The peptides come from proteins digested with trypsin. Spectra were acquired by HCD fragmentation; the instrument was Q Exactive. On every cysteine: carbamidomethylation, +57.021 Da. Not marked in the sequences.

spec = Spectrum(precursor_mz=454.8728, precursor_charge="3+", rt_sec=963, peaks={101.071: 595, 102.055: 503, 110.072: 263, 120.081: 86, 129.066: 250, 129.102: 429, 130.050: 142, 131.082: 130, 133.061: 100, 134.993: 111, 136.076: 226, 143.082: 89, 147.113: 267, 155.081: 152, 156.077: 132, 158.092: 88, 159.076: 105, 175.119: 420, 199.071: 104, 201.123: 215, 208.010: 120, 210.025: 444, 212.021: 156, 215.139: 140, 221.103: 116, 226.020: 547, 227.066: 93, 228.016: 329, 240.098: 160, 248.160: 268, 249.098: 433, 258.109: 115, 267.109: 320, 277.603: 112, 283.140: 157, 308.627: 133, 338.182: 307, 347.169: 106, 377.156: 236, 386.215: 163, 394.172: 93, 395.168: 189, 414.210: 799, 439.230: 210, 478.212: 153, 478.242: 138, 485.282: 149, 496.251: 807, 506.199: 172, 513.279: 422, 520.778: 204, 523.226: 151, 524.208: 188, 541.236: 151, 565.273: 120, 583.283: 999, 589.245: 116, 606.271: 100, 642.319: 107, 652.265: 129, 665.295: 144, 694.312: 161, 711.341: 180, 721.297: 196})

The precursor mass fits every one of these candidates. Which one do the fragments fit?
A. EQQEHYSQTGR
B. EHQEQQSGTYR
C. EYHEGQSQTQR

B = EHQEQQSGTYR.

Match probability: 0.99
Fragment ions: 175.12 = y1+; 338.18 = y2+; 439.23 = y3+; 496.25 = y4+; 583.28 = y5+; 711.34 = y6+; 267.11 = b2+; 395.17 = b3+; 524.21 = b4+; 652.27 = b5+; 158.09 = y1-NH3+; 478.24 = y4-H2O+; 565.27 = y5-H2O+; 283.14 = y5-H2O++; 694.31 = y6-NH3+; 347.17 = y6-H2O++; 249.10 = b2-H2O+; 377.16 = b3-H2O+; 506.20 = b4-H2O+; 102.06 = a1+; 131.08 = internal GT-CO; 159.08 = internal GT; 240.10 = internal QE-H2O; 258.11 = internal QE; 523.23 = internal HQEQ; 101.07 = imm Q; 110.07 = imm H; 136.08 = imm Y